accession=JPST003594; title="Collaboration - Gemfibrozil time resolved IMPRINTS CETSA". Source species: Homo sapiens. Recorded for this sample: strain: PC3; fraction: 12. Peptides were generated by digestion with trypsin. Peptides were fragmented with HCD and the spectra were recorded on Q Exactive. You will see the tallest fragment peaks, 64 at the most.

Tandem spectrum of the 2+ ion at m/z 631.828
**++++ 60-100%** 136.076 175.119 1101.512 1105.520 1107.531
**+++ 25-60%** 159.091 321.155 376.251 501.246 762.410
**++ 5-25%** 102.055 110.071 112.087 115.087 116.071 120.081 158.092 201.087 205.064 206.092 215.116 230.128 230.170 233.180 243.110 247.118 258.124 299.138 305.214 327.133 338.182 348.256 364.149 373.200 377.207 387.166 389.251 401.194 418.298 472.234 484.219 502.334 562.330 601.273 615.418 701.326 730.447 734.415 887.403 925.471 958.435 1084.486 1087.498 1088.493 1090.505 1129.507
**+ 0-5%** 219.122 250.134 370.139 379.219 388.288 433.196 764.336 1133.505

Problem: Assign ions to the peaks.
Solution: y1 +R 175.119, y2 +Y 338.182, y3 +Y 501.246, y5 +AE 701.326, y6 +W 887.403, b1 +[TMTpro]-A 376.251, b2 +W 562.330, b4 +AE 762.410, b5 +Y 925.471, y1-NH3 158.092, y2-NH3 321.155, y3-NH3 484.219, a1 348.256, a4 734.415, internal-AEY 364.149, internal-WAE 387.166, imm(E) 102.055, imm(R-NH3) 112.087, imm(Y) 136.076, imm(W) 159.091, intact tag 305.214

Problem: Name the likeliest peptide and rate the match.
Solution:
1. [TMTpro]-AWAEYYR [fairly confident, 95%]